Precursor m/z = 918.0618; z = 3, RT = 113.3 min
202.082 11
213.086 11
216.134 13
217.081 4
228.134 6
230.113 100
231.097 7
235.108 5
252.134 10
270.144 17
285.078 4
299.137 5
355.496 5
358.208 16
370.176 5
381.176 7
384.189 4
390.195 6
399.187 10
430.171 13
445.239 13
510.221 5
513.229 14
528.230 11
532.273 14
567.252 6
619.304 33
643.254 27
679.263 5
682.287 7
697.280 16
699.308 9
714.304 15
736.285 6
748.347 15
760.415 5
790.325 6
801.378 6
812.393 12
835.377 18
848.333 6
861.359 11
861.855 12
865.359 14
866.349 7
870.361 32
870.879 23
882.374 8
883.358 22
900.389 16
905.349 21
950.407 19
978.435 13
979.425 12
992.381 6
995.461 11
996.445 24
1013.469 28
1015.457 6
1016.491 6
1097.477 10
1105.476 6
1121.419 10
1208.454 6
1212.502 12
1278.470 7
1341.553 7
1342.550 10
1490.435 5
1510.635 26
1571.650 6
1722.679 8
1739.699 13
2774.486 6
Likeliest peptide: SNPATNEWIPATEEDFDSESSSKPN
Confidence: high, 90%
Could also be: n/a
Mass error: -5.4 ppm
Matched intensity: 72%
Measured neutral mass: 2751.164 Da
Peptide ends: one end was not made by the enzyme
Residues whose order the peaks leave open: S1-N2, T5-E7, P10-A11, T12-E13, P24-N25
Labelled peaks: 230.113 = y2, 358.208 = y3, 445.239 = y4, 532.273 = y5, 619.304 = y6, 748.347 = y7, 835.377 = y8, 950.407 = y9, 1097.477 = y10, 1212.502 = y11, 1341.553 = y12, 1571.650 = y14, 1739.699 = y16, 870.361 = y16(2+), 202.082 = b2, 299.137 = b3, 370.176 = b4, 714.304 = b7, 900.389 = b8, 1013.469 = b9, 213.086 = y2-NH3, 1722.679 = y16-NH3, 861.359 = y16-H2O(2+), 861.855 = y16-NH3(2+), 567.252 = b6-H2O, 697.280 = b7-NH3, 882.374 = b8-H2O, 883.358 = b8-NH3, 995.461 = b9-H2O, 996.445 = b9-NH3, 216.134 = internal-SK, 217.081 = internal-SE, 231.097 = internal-TE, 252.134 = internal-PAT-H2O, 270.144 = internal-PAT, 384.189 = internal-NPAT, 399.187 = internal-PATE, 430.171 = internal-NEW, 513.229 = internal-PATNE, 528.230 = internal-PATEE, 643.254 = internal-PATEED, 699.308 = internal-PATNEW, 1342.550 = y12+i

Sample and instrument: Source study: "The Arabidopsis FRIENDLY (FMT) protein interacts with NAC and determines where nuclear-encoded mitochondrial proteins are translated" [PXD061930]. This sample is of Arabidopsis thaliana origin. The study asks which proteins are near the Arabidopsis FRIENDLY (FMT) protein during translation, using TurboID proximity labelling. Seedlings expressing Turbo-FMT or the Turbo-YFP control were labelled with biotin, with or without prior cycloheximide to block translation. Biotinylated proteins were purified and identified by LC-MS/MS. Conditions of this sample: material: seedlings; time: 8 days growth, 6 h biotin labelling; medium: liquid medium; extract: streptavidin-purified biotinylated proteins, on-bead trypsin digest. The protein sample was treated with trypsin for digestion. Tandem mass spectra were obtained on Q Exactive Plus.